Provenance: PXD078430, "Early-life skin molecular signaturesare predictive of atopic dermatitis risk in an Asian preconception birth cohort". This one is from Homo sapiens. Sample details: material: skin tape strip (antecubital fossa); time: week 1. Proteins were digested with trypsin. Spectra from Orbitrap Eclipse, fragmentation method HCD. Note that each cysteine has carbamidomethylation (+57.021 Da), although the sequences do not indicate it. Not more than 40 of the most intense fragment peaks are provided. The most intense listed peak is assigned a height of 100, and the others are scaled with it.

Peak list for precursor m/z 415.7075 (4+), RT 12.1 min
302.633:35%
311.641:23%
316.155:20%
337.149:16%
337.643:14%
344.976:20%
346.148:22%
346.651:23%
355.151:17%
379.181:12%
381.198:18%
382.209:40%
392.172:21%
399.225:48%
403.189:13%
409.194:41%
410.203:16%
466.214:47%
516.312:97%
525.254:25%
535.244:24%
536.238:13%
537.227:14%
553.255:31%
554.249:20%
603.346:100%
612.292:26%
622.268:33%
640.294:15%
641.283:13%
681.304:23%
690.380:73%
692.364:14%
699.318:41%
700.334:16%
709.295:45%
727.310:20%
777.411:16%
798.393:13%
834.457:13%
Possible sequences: {"EDVVSVVK[+8.0142]SSSWIGC": "55%", "QAAKACPSTPESREK": "5%", "something else": "40%"}
Observed mass: 1658.801 Da
Labelled peaks, taking the likeliest candidate:
302.633:35% unassigned
311.641:23% unassigned
316.155:20% a3+
337.149:16% unassigned
337.643:14% unassigned
344.976:20% unassigned
346.148:22% unassigned
346.651:23% unassigned
355.151:17% unassigned
379.181:12% unassigned
381.198:18% unassigned
382.209:40% unassigned
392.172:21% unassigned
399.225:48% unassigned
403.189:13% unassigned
409.194:41% unassigned
410.203:16% unassigned
466.214:47% unassigned
516.312:97% unassigned
525.254:25% unassigned
535.244:24% y4+
536.238:13% y4+ isotope
537.227:14% unassigned
553.255:31% unassigned
554.249:20% unassigned
603.346:100% unassigned
612.292:26% unassigned
622.268:33% y5+
640.294:15% unassigned
641.283:13% unassigned
681.304:23% unassigned
690.380:73% unassigned
692.364:14% unassigned
699.318:41% unassigned
700.334:16% unassigned
709.295:45% y6+
727.310:20% unassigned
777.411:16% unassigned
798.393:13% unassigned
834.457:13% unassigned